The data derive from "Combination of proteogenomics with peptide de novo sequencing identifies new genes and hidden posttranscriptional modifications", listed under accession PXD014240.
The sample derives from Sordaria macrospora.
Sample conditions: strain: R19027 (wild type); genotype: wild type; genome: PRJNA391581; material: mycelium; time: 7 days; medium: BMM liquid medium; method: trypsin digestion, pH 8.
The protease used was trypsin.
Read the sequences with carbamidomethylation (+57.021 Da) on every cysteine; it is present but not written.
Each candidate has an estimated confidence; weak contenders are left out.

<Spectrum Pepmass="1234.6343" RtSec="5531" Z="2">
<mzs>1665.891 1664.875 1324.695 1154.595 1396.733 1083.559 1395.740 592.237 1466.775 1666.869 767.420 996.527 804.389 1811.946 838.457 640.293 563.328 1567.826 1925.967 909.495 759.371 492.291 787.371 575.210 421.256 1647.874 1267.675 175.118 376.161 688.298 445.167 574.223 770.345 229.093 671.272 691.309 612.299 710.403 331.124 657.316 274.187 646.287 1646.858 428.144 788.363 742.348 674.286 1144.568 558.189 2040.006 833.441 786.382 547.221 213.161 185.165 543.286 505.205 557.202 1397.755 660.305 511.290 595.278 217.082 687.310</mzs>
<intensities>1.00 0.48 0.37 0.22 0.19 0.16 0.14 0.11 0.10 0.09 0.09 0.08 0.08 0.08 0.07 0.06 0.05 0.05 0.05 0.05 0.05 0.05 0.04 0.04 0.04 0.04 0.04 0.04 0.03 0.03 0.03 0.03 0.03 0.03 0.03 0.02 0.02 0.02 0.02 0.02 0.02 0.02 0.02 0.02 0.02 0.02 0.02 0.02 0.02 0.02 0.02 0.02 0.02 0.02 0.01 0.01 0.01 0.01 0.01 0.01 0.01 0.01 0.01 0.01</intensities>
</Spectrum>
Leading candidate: IVSENNFPTAAGLASSAAGFAAFVR [99%]
Calculated monoisotopic mass: 2467.2496 Da
Error: +1.8 ppm
Bonds covered: 22 of 24
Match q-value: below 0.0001
Protein: Diphosphomevalonate decarboxylase (SMACR_03607, A0A8S8ZZ78)
Precursor neutral mass: 2467.254 Da
Order not fixed by the main ion series: I1-V2, S3-E4
Annotation: 175.118: y1, 185.165: a2, 213.161: b2, 217.082: int SE, 229.093: int NN, 274.187: y2, 331.124: int SEN, 376.161: int NNF, 421.256: y3, 445.167: int SENN, 492.291: y4, 505.205: int ENNF, 511.290: int PTAAGL, 563.328: y5, 640.293: b6-17, 657.316: b6, 710.403: y6, 767.420: y7, 786.382: b7-18, 787.371: b7-17, 804.389: b7, 838.457: y8, 909.495: y9, 996.527: y10, 1083.559: y11, 1144.568: b11, 1154.595: y12, 1267.675: y13, 1324.695: y14, 1395.740: y15, 1396.733: y15 13C, 1466.775: y16, 1567.826: y17, 1646.858: y18-18, 1664.875: y18, 1811.946: y19, 1925.967: y20, 2040.006: y21